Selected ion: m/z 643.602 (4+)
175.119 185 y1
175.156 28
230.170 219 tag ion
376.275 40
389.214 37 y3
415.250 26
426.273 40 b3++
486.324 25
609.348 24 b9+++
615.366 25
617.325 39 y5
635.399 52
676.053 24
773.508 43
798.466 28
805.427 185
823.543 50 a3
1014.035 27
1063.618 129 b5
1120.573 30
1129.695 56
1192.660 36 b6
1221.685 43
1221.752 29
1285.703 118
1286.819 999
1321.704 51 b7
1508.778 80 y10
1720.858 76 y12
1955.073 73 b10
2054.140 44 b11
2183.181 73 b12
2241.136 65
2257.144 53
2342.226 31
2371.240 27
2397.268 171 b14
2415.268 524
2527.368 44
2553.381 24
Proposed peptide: (+229.16)-YK(+229.16)TPDEEFK(+229.16)EVEVDR (very high, 99%)
Mods: a TMT 6/10/11-plex tag on the N-terminus, a TMT 6/10/11-plex tag on K2 and a TMT 6/10/11-plex tag on K9; Calculated mass: 2570.3837 Da; Share of listed intensity explained: 34%; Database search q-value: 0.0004; Protein: Collagen alpha-1(XII) chain (Col12a1, Q60847); Residues the ladder does not order: Y1-T3, P4-D5, F8-K9, V13-D14

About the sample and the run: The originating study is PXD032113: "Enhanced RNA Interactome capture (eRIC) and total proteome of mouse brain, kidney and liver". The analysed material came from Mus musculus. Experimental condition: strain: C57BL/6J; genotype: wild type. Enzymatic digestion was performed using trypsin. Instrument of acquisition: Orbitrap Fusion Lumos.